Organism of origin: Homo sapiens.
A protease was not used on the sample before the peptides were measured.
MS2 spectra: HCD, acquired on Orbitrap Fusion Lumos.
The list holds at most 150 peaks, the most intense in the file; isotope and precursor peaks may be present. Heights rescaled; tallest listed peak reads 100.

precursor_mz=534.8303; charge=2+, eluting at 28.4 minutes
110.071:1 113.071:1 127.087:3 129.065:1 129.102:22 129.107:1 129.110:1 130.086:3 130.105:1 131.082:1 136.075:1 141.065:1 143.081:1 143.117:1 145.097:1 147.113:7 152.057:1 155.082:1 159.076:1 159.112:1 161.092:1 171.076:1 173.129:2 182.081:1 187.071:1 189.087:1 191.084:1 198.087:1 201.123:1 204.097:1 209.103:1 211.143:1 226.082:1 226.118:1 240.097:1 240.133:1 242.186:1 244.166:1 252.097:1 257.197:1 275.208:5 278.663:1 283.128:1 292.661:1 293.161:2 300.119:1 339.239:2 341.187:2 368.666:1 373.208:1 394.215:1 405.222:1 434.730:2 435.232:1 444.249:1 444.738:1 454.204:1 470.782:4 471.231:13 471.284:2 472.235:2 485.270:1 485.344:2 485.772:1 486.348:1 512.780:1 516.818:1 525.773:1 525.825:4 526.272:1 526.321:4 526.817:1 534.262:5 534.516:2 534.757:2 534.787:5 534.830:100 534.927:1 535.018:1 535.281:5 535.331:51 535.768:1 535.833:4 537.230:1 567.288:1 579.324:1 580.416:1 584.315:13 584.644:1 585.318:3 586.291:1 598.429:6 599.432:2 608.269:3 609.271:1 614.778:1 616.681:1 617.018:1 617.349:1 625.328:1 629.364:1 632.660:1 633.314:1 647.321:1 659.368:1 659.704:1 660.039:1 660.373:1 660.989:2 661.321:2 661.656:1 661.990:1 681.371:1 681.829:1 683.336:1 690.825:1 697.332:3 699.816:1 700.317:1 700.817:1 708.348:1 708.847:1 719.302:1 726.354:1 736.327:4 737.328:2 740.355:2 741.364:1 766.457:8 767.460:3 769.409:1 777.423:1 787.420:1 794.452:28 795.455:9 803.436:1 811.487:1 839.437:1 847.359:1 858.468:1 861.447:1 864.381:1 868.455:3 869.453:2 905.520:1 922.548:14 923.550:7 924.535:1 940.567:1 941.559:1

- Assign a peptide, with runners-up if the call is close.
  RAQDLPLKK 0.99

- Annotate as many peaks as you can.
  {"147.11": "y1", "275.21": "y2", "485.34": "y4", "598.43": "y5", "471.23": "b4", "584.32": "b5", "292.66": "b5^2", "681.37": "b6", "341.19": "b6^2", "794.45": "b7", "922.55": "b8", "129.10": "y1-18", "130.09": "y1-17", "257.20": "y2-18", "454.20": "b4-17", "567.29": "b5-17", "777.42": "b7-17", "905.52": "b8-17", "766.46": "a7", "525.83": "p-18^2", "534.83": "p^2", "211.14": "int. LP", "242.19": "int. LK", "339.24": "int. PLK", "472.24": "b4 iso1", "486.35": "y4 iso1", "585.32": "b5 iso1", "599.43": "y5 iso1", "767.46": "a7 iso1", "795.46": "b7 iso1", "923.55": "b8 iso1"}

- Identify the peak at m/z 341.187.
  m/z 341.187 represents b6^2, namely the first 6 residues (RAQDLP), charge 2+.

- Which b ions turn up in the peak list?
  b4, b5, b6, b7 and b8.

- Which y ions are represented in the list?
  y1, y2, y4 and y5.

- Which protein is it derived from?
  Extended synaptotagmin-1 (ESYT1, Q9BSJ8), residues 486 to 494.